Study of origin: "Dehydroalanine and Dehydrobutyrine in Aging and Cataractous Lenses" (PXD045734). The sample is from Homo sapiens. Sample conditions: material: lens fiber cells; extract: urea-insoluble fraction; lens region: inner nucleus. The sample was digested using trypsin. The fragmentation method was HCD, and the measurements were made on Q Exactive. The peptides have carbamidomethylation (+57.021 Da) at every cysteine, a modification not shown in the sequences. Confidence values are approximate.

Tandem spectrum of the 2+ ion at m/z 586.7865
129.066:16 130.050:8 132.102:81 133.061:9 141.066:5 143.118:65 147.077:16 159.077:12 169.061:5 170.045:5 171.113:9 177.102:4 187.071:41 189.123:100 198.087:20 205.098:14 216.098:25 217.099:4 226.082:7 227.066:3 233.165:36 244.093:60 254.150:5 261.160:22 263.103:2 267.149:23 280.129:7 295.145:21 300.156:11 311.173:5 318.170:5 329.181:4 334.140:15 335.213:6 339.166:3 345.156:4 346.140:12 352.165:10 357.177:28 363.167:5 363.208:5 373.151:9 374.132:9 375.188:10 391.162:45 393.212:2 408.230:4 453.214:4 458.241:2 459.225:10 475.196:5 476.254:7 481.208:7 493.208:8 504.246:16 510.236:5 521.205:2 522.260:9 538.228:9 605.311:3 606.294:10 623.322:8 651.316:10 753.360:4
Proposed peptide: LFDQFFGEGL
Match confidence: 0.99
Modified residues: none | Share of listed intensity explained: 54% | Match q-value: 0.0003 | Source protein: Alpha-crystallin A chain (CRYAA, P02489) | Position in protein: 22-31 | Protein's organism: Homo sapiens | Observed mass: 1171.558 Da | Cleavage: one end was not made by the enzyme | Order not fixed by the main ion series: L1-F2, D3-Q4
Peak labels: y1 (132.102); y2-H2O (171.113); y2 (189.123); GEG-H2O internal (226.082); a2 (233.165); GEG internal (244.093); b2 (261.160); y3-H2O (300.156); y3 (318.170); FGE internal (334.140); FFG internal (352.165); y4-H2O (357.177); y4 (375.188); FDQ internal (391.162); a4 (476.254); FFGE internal (481.208); b4 (504.246); y5 (522.260); FDQF internal (538.228); a5 (623.322); b5 (651.316)